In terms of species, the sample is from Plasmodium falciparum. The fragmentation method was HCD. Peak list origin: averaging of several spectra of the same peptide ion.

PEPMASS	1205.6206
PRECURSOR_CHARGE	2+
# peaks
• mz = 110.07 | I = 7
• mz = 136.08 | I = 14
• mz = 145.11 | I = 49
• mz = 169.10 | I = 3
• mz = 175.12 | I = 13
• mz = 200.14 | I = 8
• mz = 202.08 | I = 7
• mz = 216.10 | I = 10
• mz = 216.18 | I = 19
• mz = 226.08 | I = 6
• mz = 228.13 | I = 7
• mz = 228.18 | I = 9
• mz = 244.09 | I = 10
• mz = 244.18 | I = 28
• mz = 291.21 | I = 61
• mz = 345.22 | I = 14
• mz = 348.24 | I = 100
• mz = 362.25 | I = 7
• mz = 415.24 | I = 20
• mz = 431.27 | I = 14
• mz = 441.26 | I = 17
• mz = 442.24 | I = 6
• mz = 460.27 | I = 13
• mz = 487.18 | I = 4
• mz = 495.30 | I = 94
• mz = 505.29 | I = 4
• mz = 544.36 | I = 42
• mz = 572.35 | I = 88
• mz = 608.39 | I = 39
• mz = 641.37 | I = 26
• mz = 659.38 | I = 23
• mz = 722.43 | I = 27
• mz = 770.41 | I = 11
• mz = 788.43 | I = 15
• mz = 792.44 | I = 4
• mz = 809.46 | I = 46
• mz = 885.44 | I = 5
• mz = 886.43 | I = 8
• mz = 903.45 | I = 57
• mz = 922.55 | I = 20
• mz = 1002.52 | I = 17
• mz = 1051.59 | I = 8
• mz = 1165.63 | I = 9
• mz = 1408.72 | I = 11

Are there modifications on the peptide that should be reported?
Yes, report an iTRAQ 4-plex tag on the N-terminus and an iTRAQ 4-plex tag on K19.

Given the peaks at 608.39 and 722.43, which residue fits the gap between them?
Gap of 114.04 observed, consistent with residue mass 114.04 for asparagine (N).

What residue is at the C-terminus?
Lysine [K].

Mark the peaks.
y1 (291.21); y2 (348.24); y3 (495.30); y4 (608.39); y5 (722.43); y6 (809.46); y7 (922.55); y8 (1051.59); y9 (1165.63); y11 (1408.72); b1 (244.18); b2 (345.22); b4 (572.35); b5 (659.38); b6 (788.43); b7 (903.45); b8 (1002.52); y6-NH3 (792.44); b3-H2O (441.26); b3-NH3 (442.24); b5-H2O (641.37); b6-H2O (770.41); b7-H2O (885.44); b7-NH3 (886.43); a1 (216.18); a3 (431.27); a4 (544.36); int NL-CO (200.14); int SN (202.08); int TN (216.10); int NE-H2O (226.08); int NL (228.13); int NE (244.09); int NENE (487.18); whole tag (145.11)

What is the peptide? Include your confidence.
(+144.10)-VTNLSEDVNENELSNLFGK(+144.10)
ID confidence: very strong

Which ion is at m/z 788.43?
Ion: b6. m/z: 788.43. Corresponds to the first 6 residues (VTNLSE), charge 1+.

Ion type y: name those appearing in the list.
y1, y2, y3, y4, y5, y6, y7, y8, y9 and y11.

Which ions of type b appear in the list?
b1, b2, b4, b5, b6, b7 and b8.